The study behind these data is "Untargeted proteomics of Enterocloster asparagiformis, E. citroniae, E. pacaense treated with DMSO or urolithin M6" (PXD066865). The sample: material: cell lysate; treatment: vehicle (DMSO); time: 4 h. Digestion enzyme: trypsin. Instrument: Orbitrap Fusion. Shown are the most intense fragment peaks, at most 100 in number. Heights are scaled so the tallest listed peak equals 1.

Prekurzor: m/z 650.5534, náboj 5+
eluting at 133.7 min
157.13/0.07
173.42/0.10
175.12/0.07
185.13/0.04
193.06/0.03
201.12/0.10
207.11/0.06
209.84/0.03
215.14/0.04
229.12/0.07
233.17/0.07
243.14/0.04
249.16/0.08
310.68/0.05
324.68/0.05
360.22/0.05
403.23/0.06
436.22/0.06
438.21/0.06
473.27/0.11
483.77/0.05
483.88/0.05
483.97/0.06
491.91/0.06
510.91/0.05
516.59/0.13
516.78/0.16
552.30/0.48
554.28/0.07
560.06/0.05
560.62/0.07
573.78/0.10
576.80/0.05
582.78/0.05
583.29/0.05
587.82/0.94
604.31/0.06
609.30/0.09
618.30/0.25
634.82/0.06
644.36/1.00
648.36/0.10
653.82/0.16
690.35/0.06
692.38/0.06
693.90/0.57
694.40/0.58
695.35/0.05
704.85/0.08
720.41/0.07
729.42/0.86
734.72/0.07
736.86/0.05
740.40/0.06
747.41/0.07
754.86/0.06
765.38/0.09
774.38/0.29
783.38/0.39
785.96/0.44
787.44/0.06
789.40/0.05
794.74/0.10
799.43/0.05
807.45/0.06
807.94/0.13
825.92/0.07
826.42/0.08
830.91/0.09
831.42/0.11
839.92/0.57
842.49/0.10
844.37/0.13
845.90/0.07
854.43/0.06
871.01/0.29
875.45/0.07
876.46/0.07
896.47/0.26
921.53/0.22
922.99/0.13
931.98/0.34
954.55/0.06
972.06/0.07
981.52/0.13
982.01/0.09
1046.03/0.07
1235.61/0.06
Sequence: KGDHPIVSGESGAATTGLLAVLAASPEFAGLRR - 0.99
PTMs: none
Monoisotopic mass: 3247.7313 Da
Precursor mass error: -0.2 ppm
Intensity explained: 71%
Bonds covered: 19 of 32
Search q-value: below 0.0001
Organism: [Clostridium] asparagiforme
Measured neutral mass: 3247.731 Da
Order taken from the database: K1-H4, P5-I6, S8-S11, G12-A13, P26-E27, F28-R32
Identified fragments:
y1: 175.12
y6 2+: 360.22
y8 2+: 473.27
y9 2+: 516.78
y10 2+: 552.30
y11 2+: 587.82
y12 2+: 644.36
y13 2+: 693.90
y14 2+: 729.42
y15 2+: 785.96
y17 2+: 871.01
y18 2+: 921.53
y19 2+: 972.06
b4: 438.21
b6 2+: 324.68
b7: 747.41
b11 2+: 554.28
b13: 1235.61
b13 2+: 618.30
b14 2+: 653.82
b16 2+: 754.86
b17 2+: 783.38
b18 2+: 839.92
b19 2+: 896.47
b20 2+: 931.98
b21 2+: 981.52
b22 3+: 692.38
y14-H2O 2+: 720.41
b12-H2O 2+: 573.78
b13-H2O 2+: 609.30
b15-H2O 2+: 695.35
b17-H2O 2+: 774.38
b18-H2O 2+: 830.91
int LA-CO: 157.13
int LA: 185.13
y13 2+ M+1: 694.40